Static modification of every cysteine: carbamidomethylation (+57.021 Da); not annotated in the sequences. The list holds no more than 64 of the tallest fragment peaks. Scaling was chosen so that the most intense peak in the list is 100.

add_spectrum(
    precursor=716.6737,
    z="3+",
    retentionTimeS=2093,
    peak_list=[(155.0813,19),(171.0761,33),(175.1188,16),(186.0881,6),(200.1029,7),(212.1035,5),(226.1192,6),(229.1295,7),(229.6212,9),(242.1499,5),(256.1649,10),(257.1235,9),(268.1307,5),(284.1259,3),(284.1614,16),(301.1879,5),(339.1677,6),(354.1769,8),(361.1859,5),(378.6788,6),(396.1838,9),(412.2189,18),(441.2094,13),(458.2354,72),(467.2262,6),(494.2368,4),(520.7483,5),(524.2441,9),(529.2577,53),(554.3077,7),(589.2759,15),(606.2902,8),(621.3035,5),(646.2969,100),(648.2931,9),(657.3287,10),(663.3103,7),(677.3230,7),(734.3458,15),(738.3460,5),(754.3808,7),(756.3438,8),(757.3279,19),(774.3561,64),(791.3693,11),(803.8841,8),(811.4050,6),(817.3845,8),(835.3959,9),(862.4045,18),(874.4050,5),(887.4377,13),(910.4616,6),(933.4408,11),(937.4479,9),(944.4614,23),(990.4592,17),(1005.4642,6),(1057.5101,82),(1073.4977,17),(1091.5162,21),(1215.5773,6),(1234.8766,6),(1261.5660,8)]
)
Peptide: GAAGPP(ox)GPP(ox)GAAGTP(ox)GLQGMPGER, likely
Neutral mass: 2146.999 Da
Fragment assignments: 646.2969 = y6 | 1057.5101 = y10 | 458.2354 = y4 | 774.3561 = y7 | 529.2577 = y10^2 | 171.0761 = int(P(ox)G) | 944.4614 = y9 | 1091.5162 = b14 | 155.0813 = int(GP) | 757.3279 = y7-17 | 862.4045 = b11 | 412.2189 = int(P(ox)GLQ) | 990.4592 = b13 | 1073.4977 = b14-18 | 284.1614 = int(P(ox)GL) | 175.1188 = y1 | 734.3458 = b9 | 589.2759 = y5 | 441.2094 = y4-17 | 887.4377 = y8 | 933.4408 = b12 | 791.3693 = b10 | 524.2441 = b7 | 257.1235 = b4 | 937.4479 = y20-18^2 | 229.6212 = y4^2 | 803.8841 = y17-18^2 | 354.1769 = b5 | 756.3438 = y7-18 | 229.1295 = a4 | 200.1029 = b3 | 467.2262 = b6 | 378.6788 = y7-18^2 | 186.0881 = int(QG) | 339.1677 = int(AGPP(ox)) | 226.1192 = int(AGP) | 1215.5773 = y12 | 268.1307 = int(GPP(ox)) | 520.7483 = y10-17^2 | 361.1859 = y3 | 242.1499 = int(LQ) | 621.3035 = b8 | 284.1259 = int(PGE)

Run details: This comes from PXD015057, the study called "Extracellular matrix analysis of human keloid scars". The sample was taken from Homo sapiens. Experimental condition: material: dermis (de-epithelialized skin); extract: 4 M guanidine hydrochloride (integral ECM fraction). Digested with trypsin. Run on Q Exactive.